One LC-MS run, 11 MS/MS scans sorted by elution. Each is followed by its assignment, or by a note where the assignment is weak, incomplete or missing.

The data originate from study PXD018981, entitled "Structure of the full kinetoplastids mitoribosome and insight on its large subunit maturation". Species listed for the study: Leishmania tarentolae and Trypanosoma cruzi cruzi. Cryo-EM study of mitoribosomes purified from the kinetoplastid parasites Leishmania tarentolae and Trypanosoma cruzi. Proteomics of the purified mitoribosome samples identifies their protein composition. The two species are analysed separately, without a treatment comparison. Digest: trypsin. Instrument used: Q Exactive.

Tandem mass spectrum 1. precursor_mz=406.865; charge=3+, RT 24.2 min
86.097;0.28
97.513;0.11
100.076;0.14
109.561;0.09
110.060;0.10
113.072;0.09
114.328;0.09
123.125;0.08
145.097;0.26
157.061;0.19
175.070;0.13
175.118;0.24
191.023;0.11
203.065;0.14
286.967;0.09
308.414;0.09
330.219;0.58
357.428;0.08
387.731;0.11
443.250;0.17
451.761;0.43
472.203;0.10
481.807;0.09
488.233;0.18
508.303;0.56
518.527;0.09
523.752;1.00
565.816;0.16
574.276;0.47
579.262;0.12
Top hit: ATAERFAHC(cam)R (90%)
Mods: carbamidomethylation on C9
Molecular formula: C50H79N19O15S
Bond coverage: 5 of 9
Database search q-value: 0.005
Fragment annotation:
145.097 → a_2
175.118 → y_1
472.203 → y_3
488.233 → y_7(2+)
523.752 → y_8(2+)
574.276 → y_9(2+)

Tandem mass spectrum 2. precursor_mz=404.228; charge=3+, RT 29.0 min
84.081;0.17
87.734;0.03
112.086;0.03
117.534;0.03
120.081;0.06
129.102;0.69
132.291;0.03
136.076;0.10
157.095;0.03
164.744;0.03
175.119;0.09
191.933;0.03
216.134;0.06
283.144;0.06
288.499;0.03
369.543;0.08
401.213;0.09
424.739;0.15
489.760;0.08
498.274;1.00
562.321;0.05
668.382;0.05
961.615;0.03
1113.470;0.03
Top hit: SKFYKRPER (95%)
Mods: none
Molecular formula: C55H87N17O14
Bond coverage: 5 of 8
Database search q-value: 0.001
Fragment annotation:
84.081 → imm K-NH3
112.086 → imm R-NH3
120.081 → imm F
136.076 → imm Y
175.119 → y_1
216.134 → b_2
401.213 → y_3
424.739 → y_6(2+)
489.760 → y_7-NH3(2+)
498.274 → y_7(2+)
562.321 → y_8(2+)
668.382 → y_5-NH3

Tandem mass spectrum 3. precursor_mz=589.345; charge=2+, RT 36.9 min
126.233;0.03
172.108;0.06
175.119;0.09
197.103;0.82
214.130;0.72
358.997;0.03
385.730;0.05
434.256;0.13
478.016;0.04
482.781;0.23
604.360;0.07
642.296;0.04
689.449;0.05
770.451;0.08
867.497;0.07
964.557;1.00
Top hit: GRSVLQKFSR (50%); alternatively another sequence or form (50%)
Fragment annotation:
175.119 → y_1
197.103 → b_2-NH3
214.130 → b_2
482.781 → y_8(2+)
964.557 → y_8

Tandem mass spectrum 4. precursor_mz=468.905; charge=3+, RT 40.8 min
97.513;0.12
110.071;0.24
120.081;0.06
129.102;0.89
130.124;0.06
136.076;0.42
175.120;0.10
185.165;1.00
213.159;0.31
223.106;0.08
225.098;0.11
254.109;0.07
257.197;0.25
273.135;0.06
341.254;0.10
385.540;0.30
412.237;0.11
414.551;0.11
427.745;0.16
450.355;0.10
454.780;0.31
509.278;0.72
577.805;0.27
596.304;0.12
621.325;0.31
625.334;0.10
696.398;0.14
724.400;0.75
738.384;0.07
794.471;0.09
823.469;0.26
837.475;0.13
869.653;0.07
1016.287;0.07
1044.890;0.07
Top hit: no confident match

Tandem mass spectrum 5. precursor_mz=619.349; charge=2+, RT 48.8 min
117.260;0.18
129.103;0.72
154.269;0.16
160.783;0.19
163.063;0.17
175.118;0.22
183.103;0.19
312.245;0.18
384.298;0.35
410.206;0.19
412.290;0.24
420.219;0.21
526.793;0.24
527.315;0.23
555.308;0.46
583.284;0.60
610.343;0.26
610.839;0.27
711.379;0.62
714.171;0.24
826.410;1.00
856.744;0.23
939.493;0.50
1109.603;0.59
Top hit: not identified

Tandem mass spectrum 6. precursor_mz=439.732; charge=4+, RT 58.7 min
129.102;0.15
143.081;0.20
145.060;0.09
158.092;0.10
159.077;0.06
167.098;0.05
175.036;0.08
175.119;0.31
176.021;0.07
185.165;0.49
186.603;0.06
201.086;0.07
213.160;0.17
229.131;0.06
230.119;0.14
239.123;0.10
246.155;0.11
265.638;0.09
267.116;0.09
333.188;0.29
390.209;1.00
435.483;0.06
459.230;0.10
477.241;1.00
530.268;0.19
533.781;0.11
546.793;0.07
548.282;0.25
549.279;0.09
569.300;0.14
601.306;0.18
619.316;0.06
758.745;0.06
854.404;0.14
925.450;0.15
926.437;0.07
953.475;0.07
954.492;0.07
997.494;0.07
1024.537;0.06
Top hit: YLDARDTSLALFGSAR (75%); alternatively another sequence or form (25%)
Fragment annotation:
158.092 → y_1-NH3
167.098 → y_3(2+)
175.119 → y_1
186.603 → y_4-H2O(2+)
229.131 → y_2-NH3
246.155 → y_2
333.188 → y_3
390.209 → y_4
569.300 → y_11(2+)
601.306 → b_5-H2O
619.316 → b_5

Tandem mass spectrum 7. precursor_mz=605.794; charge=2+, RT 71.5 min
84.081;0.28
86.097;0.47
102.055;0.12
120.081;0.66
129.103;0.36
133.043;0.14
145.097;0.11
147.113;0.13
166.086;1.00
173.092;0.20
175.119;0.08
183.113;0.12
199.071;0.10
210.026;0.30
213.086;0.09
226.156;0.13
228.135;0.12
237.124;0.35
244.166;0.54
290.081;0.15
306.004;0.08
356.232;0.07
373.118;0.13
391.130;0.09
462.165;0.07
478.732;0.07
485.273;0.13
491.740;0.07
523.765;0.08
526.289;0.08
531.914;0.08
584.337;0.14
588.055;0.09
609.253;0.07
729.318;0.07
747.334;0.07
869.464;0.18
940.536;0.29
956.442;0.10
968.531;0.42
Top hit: LNKEVC(cam)ETAF (90%)
Mods: carbamidomethylation on C6
Molecular formula: C52H83N13O18S
Bond coverage: 6 of 9
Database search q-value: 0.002
Fragment annotation:
84.081 → imm K-NH3
86.097 → imm L/I
102.055 → imm E
120.081 → imm F
133.043 → imm C(cam)
166.086 → y_1
228.135 → b_2
237.124 → y_2
356.232 → b_3
373.118 → internal C(cam)ET-H2O
391.130 → internal C(cam)ET
462.165 → internal C(cam)ETA
478.732 → b_8-H2O(2+)
485.273 → b_4
584.337 → b_5

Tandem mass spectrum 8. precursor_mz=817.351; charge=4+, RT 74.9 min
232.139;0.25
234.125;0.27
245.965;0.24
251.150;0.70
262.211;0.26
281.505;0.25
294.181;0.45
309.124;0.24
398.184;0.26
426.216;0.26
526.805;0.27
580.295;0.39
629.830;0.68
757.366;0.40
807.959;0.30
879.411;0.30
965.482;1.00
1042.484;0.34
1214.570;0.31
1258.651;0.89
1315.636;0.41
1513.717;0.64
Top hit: no reliable match

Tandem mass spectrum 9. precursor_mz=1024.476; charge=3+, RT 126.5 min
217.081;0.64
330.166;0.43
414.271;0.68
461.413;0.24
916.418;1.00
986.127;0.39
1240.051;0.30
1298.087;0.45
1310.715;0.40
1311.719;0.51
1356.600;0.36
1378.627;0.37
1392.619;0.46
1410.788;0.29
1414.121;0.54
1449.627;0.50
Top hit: unknown

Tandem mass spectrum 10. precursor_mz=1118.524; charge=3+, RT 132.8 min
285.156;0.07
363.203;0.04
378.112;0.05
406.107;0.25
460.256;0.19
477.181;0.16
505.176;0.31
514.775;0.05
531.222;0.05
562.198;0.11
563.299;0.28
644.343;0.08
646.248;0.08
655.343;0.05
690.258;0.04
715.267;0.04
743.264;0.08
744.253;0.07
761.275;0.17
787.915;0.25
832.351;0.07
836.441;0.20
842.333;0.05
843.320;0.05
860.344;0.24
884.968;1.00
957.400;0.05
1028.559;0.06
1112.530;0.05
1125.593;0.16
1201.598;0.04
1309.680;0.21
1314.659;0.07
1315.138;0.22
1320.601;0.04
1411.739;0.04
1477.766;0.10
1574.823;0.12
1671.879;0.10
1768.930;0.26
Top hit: not identified

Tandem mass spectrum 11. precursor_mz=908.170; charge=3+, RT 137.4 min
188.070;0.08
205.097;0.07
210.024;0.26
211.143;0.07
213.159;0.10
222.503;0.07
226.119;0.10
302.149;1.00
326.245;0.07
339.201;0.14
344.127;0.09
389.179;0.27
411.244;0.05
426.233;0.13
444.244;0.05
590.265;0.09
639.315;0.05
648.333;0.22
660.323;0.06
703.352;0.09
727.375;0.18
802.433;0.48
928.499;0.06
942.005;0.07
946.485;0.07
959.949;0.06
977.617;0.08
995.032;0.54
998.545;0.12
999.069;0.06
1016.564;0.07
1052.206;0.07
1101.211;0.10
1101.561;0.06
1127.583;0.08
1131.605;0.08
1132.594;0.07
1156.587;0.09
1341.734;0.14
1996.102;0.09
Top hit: VLLTPRPTVGKMPMDVFIPIQSPW (90%)
Mods: none
Molecular formula: C128H204N30O31S2
Bond coverage: 8 of 23
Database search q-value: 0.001
Fragment annotation:
205.097 → y_1
213.159 → b_2
302.149 → y_2
326.245 → b_3
339.201 → internal PIQ
344.127 → internal PMD
389.179 → y_3
426.233 → internal PIQS
590.265 → internal PMDVF
727.375 → y_6
942.005 → b_17(2+)
977.617 → b_9
998.545 → b_18(2+)
1996.102 → b_18
Another precursor seems to contribute: GSVVNYNPPLGPADPLDTIPFFVHR/3 at m/z 908.14, with y_3 411.244, y_6 802.433, y_8 1016.564, y_11 1341.734